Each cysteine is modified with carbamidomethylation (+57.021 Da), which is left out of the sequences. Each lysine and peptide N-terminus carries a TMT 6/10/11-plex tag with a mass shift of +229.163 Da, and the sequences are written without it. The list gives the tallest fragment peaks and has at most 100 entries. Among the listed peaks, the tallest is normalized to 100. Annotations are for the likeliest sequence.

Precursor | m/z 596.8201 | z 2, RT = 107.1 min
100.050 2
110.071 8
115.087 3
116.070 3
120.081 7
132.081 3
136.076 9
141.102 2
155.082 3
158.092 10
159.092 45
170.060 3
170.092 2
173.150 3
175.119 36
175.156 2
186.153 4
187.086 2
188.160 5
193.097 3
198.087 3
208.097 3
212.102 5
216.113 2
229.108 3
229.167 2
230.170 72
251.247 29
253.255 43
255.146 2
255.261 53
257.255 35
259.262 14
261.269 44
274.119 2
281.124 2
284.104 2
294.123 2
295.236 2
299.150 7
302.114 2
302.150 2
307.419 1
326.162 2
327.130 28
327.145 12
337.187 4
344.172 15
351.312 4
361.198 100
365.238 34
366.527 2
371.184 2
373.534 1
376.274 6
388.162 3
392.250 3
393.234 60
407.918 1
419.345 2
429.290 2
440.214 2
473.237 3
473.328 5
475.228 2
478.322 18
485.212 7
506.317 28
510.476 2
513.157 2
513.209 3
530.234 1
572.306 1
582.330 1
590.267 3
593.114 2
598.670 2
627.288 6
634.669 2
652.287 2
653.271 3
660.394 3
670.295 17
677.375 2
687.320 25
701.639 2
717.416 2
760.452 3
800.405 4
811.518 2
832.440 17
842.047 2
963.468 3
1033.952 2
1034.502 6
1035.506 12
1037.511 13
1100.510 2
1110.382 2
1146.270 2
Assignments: y1 = 175.12, y2 = 361.20, y5 = 590.27, y6 = 687.32, y7 = 800.41, b1 = 393.23, b2 = 506.32, b4 = 660.39, b5 = 717.42, b6 = 832.44, y1-NH3 = 158.09, y2-NH3 = 344.17, y6-NH3 = 670.30, a1 = 365.24, a2 = 478.32, internal PG = 155.08, internal PGG = 212.10, internal DW-CO = 274.12, internal DW = 302.11, internal PGGD = 327.13, internal PGGDW = 513.21, Y immonium = 136.08, W immonium = 159.09, whole tag = 230.17
Leading candidate: YIPGGDWR 0.99
Modifications: only the fixed ones | Elemental formula: C53[13C]4H82N13[15N]O14 | Precursor mass error: +1.4 ppm | Matched intensity: 55% | Cleavages seen: 7 of 7 | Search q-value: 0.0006 | Order not shown by the fragments: none

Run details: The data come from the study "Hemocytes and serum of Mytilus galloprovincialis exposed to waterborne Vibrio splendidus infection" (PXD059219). organism=Mytilus galloprovincialis. Experimental condition: run type: fraction series; material: hemocytes; tmt mix: 5 control and 5 Vibrio splendidus infected pools; fraction: high pH fraction 5. Proteins were subjected to digestion with trypsin. What were the spectra measured on? LTQ Orbitrap Elite.